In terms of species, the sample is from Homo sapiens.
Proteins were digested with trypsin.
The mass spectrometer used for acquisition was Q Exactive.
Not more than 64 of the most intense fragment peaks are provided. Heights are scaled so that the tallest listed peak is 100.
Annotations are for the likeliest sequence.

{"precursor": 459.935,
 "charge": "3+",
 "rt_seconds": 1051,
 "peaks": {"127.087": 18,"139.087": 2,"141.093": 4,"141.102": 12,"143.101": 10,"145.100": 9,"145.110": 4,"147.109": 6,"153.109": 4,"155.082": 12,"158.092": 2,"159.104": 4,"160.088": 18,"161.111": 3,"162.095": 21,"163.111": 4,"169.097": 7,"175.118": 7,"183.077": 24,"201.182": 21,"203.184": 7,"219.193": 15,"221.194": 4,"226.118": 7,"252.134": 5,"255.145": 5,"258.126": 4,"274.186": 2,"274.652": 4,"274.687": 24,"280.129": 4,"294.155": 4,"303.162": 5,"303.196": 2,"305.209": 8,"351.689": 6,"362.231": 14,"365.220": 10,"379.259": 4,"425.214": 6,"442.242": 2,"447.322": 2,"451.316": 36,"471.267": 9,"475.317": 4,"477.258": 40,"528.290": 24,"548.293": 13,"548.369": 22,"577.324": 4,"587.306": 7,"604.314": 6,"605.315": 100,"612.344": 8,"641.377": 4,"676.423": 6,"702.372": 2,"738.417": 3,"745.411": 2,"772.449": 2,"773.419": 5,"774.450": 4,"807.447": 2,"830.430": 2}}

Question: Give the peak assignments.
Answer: 127.087 int GP-CO; 141.102 int PA-CO; 155.082 int GP; 169.097 int PA; 226.118 int AGP; 274.687 y2++; 303.196 y3++; 305.209 cleaved tag; 362.231 b1; 451.316 y1; 477.258 b2; 548.293 b3; 548.369 y2; 577.324 a4; 587.306 b4-H2O; 605.315 b4; 676.423 y4; 702.372 b5; 745.411 a6; 773.419 b6; 830.430 b7

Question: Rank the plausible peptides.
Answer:
  [iTRAQ8plex]-GDAGPAGPK[iTRAQ8plex]	99%

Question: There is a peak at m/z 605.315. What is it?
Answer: m/z 605.315 is labelled b4, which refers to the first 4 residues (GDAG), charge 1+.

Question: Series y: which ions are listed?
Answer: y1, y2, y3 and y4.

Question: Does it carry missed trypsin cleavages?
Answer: Zero missed sites.